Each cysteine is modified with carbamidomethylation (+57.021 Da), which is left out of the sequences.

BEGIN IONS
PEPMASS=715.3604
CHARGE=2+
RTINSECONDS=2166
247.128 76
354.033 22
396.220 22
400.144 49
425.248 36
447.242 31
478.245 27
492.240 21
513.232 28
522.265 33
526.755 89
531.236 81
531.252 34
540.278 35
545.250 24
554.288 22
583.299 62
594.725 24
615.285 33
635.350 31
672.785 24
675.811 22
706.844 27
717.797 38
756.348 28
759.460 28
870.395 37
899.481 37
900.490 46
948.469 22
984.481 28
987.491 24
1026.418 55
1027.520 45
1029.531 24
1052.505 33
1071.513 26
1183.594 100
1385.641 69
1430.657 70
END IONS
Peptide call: LSDNTPQGGISLVE - 90%
Precursor mass error: -2.4 ppm
Share of listed intensity explained: 33%
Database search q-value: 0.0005
Protein's organism: Caulobacter vibrioides
Peptide ends: one end was not made by the enzyme
Order not shown by the fragments: L1-T5, P6-Q7, S11-L12, V13-E14
Labelled peaks:
y2: 247.13
y4: 447.24
y9: 899.48
b5: 531.24
b7: 756.35
b9: 870.40
b12: 1183.59
b5-H2O: 513.23
b11-H2O: 1052.51
prec-NH3²⁺: 706.84
int. PQGGIS: 540.28

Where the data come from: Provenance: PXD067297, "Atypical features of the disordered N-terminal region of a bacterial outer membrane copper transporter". The sample was sourced from Caulobacter vibrioides NA1000. Digestion enzyme: trypsin. What were the spectra measured on? timsTOF Pro.